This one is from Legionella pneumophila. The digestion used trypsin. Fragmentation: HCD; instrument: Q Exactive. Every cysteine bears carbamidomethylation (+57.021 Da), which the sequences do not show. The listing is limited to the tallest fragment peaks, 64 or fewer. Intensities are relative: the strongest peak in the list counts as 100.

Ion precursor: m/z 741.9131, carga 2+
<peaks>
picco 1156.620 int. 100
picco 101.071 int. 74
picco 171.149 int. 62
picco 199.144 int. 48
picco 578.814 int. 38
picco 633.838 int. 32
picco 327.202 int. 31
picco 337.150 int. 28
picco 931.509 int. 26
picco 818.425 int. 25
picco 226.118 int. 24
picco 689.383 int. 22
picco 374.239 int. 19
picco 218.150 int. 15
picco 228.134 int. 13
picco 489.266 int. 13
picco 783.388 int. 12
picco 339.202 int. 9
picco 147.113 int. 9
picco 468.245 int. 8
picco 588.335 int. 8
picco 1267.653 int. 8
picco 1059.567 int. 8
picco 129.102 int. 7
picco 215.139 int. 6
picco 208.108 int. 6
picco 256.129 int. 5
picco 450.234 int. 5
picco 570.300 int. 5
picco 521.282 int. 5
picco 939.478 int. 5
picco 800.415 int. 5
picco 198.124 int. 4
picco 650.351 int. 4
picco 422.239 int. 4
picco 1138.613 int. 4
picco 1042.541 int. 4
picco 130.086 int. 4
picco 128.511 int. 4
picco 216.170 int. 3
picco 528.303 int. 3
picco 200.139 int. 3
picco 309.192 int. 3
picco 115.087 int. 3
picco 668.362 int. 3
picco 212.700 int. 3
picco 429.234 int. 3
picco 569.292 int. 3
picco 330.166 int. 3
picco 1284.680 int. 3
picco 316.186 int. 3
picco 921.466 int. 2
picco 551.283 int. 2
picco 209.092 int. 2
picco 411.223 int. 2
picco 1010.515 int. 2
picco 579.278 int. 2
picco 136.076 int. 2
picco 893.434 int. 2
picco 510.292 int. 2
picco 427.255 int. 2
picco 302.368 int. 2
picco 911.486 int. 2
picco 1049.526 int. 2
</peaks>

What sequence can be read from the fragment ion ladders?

In neutral form, the 2+ precursor at m/z 741.9131 has a mass of 1481.812 Da.

y series (read from the C-terminus; start 19.018, water plus a proton):
y1 147.113: +128.095 = K
y2 218.150: +71.037 = A
y 374.239: +156.089 = a gap that may be R, or G + V (this step gives no order)
y 489.266: +115.027 = D
y 588.335: +99.069 = V
y 689.383: +101.048 = T
y 818.425: +129.042 = maybe E
y 931.509: +113.084 = L/I
y 1059.567: +128.058 = Q
y 1156.620: +97.053 = P
y 1284.680: +128.060 = Q
From: last y ion; to: whole peptide (MH+); difference: 198.14 = maybe V + V

In the b series, reading runs from the N-terminus and begins at a proton (1.007):
b2 199.144: +198.137 = maybe V + V
b3 327.202: +128.058 = Q

Together the steps give [198.137]QPQL[129.042]TVD[156.089]AK, with each open stretch written as its mass. I and L are not distinguished.

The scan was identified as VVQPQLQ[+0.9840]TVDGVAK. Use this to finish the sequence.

198.137 Da is VV, whose residues add up to 198.137.
129.042 Da is Q[+0.9840], whose residues add up to 129.043.
156.089 Da is GV, whose residues add up to 156.090.
Its calculated mass is 1481.809 Da, and the precursor gives 1481.812.

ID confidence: confident
Fragment assignments: 101.071 = imm. Q; 129.102 = y1-H2O; 130.086 = y1-NH3; 147.113 = y1; 171.149 = a2; 198.124 = internal QP-CO; 199.144 = b2; 200.139 = y2-H2O; 218.150 = y2; 226.118 = internal QP; 228.134 = internal VQ; 309.192 = b3-H2O; 327.202 = b3; 330.166 = internal Q[+0.9840]TV; 339.202 = internal PQL; 374.239 = y4; 468.245 = internal PQLQ[+0.9840]; 489.266 = y5; 521.282 = y10-H2O^2; 569.292 = internal PQLQ[+0.9840]T; 570.300 = y11-NH3^2; 578.814 = y11^2; 588.335 = y6; 633.838 = y12-H2O^2; 668.362 = internal PQLQ[+0.9840]TV; 689.383 = y7; 800.415 = y8-H2O; 818.425 = y8; 931.509 = y9; 1042.541 = y10-NH3; 1059.567 = y10; 1138.613 = y11-H2O; 1156.620 = y11; 1267.653 = y12-NH3; 1284.680 = y12